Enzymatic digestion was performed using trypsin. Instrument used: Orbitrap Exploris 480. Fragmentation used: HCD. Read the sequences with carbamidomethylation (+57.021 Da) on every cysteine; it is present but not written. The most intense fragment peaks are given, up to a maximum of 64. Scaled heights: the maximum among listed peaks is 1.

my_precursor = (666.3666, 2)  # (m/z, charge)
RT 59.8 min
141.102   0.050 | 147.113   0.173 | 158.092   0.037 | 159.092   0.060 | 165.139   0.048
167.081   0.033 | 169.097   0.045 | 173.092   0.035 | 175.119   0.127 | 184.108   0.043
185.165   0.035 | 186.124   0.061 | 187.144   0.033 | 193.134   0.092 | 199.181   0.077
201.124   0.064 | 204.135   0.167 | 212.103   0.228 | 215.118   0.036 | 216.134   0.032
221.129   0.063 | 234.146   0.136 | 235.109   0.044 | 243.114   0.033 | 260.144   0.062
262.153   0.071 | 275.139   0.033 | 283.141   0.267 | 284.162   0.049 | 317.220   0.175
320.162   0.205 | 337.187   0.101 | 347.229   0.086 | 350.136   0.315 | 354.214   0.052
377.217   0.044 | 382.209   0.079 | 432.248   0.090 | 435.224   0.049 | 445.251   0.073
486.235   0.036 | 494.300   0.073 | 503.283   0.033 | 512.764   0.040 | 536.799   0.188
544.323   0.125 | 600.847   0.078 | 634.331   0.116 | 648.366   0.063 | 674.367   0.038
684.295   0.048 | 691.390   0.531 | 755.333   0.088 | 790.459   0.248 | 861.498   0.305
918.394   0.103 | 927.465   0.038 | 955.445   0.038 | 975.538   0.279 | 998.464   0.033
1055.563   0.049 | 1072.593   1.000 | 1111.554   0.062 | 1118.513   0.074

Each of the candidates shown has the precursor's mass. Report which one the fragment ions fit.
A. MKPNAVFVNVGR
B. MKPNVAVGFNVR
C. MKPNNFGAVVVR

Candidate A: MKPNAVFVNVGR. Matched b and y ions per candidate: 11 for A, 8 for B and 7 for C.

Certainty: 99%
Fragment matches:
mz,ion
158.092,y1-NH3
175.119,y1
184.108,PN-CO internal
212.103,PN internal
243.114,b2-NH3
260.144,b2
283.141,PNA internal
382.209,PNAV internal
445.251,y4
536.799,y10++
544.323,y5
600.847,y11++
674.367,y6-NH3
691.390,y6
790.459,y7
861.498,y8
975.538,y9
1055.563,y10-NH3
1072.593,y10
Probably mixed in: LTSLYASYGDSR (2+, m/z 666.83): y2 262.153, y6 684.295, y7 755.333, y8 918.394, y10 1118.513